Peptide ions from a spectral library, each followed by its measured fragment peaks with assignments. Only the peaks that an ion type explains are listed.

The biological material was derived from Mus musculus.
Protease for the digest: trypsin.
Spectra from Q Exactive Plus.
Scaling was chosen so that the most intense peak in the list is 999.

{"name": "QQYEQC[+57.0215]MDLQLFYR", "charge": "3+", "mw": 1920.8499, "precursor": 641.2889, "peaks": [[133.0432,227,"immonium C(cam)"],[136.0758,513,"immonium Y"],[158.0927,73,"y1-NH3+"],[175.1191,359,"y1+"],[201.1230,182,"DL-CO internal"],[229.1179,74,"DL internal"],[239.1142,97,"b2-H2O+"],[240.0977,370,"b2-NH3+"],[242.1499,138,"LQ internal"],[247.0752,121,"MD internal"],[257.1244,151,"b2+"],[265.1179,53,"YE-CO internal"],[293.1126,204,"YE internal"],[321.1562,136,"y2-NH3+"],[338.1815,301,"y2+"],[357.1758,60,"DLQ internal"],[402.1787,85,"b3-H2O+"],[403.1611,247,"b3-NH3+"],[407.1062,176,"C[+57.0215]MD internal"],[420.1887,119,"b3+"],[421.1722,137,"QYE internal"],[468.2246,81,"y3-NH3+"],[485.2506,612,"y3+"],[531.2218,182,"b4-H2O+"],[532.2066,165,"b4-NH3+"],[535.1610,64,"QC[+57.0215]MD internal"],[549.2309,158,"b4+"],[598.3348,999,"y4+"],[659.2753,150,"b5-H2O+"],[677.2889,140,"b5+"],[709.3705,210,"y5-NH3+"],[726.3935,720,"y5+"],[819.3043,70,"b6-H2O+"],[820.2998,106,"b6-NH3+"],[837.3165,104,"b6+"],[839.4762,415,"y6+"],[937.4743,80,"y7-NH3+"],[954.5041,612,"y7+"],[1065.3787,119,"b8-H2O+"],[1066.3606,74,"b8-NH3+"],[1083.3906,74,"b8+"]]}
Estimated confidence: 99%

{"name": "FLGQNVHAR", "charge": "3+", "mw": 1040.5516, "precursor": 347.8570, "peaks": [[84.0449,46,"immonium Q-NH3"],[86.0968,357,"immonium L/I"],[87.0557,12,"immonium N"],[101.0712,34,"immonium Q"],[110.0715,42,"immonium H"],[112.0872,16,"immonium R-NH3"],[120.0808,999,"immonium F"],[158.0920,13,"y1-NH3+"],[171.1126,16,"LG internal"],[175.1185,110,"y1+"],[186.0867,118,"GQ internal"],[192.1111,11,"y3++"],[209.1027,13,"HA internal"],[233.1643,193,"a2+"],[246.1554,103,"y2+"],[261.1595,18,"b2+"],[298.6657,17,"y5++"],[300.1291,44,"GQN internal"],[351.1738,12,"NVH internal"],[354.1814,50,"y6-NH3++"],[366.1870,19,"y3-NH3+"],[382.6924,14,"y7-NH3++"],[383.2143,196,"y3+"],[391.2069,40,"y7++"],[482.2827,100,"y4+"],[579.3005,33,"y5-NH3+"],[596.3248,229,"y5+"],[707.3599,13,"y6-NH3+"],[724.3832,15,"y6+"],[764.3793,18,"y7-NH3+"],[781.4051,48,"y7+"]]}
Estimated confidence: 99%

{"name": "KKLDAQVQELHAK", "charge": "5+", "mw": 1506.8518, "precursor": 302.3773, "peaks": [[110.0715,999,"immonium H"],[129.1021,739,"b2++"],[130.0863,333,"y1-NH3+"],[147.1127,531,"y1+"],[159.0758,70,"DA-CO internal"],[181.1084,73,"HA-CO internal"],[187.0713,49,"DA internal"],[200.1389,140,"y2-H2O+"],[201.1231,247,"y2-NH3+"],[209.1028,342,"HA internal"],[218.1492,646,"y2+"],[228.1347,50,"QV internal"],[229.1186,58,"LD internal"],[251.1496,159,"LH internal"],[278.6748,209,"b5++"],[290.1643,186,"y5-H2O++"],[322.1877,66,"LHA internal"],[334.1897,125,"b6-NH3++"],[337.1973,66,"y3-H2O+"],[354.6892,293,"y6-NH3++"],[355.2099,453,"y3+"],[370.2777,51,"b3+"],[467.2954,71,"b4-H2O+"],[468.2865,212,"y4+"],[485.3109,63,"b4+"],[684.4034,67,"b6+"]]}
Estimated confidence: 99%

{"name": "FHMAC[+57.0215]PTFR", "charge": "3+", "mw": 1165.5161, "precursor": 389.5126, "peaks": [[104.0529,130,"immonium M"],[110.0715,194,"immonium H"],[112.0870,53,"immonium R-NH3"],[120.0808,999,"immonium F"],[133.0428,225,"immonium C(cam)"],[158.0917,118,"y1-NH3+"],[175.1186,769,"y1+"],[285.1339,273,"b2+"],[305.1608,35,"y2-NH3+"],[322.1872,107,"y2+"],[416.1739,220,"b3+"],[423.2342,110,"y3+"],[487.2108,95,"b4+"],[502.2769,141,"y4-H2O+"],[520.2870,280,"y4+"]]}
Estimated confidence: 99%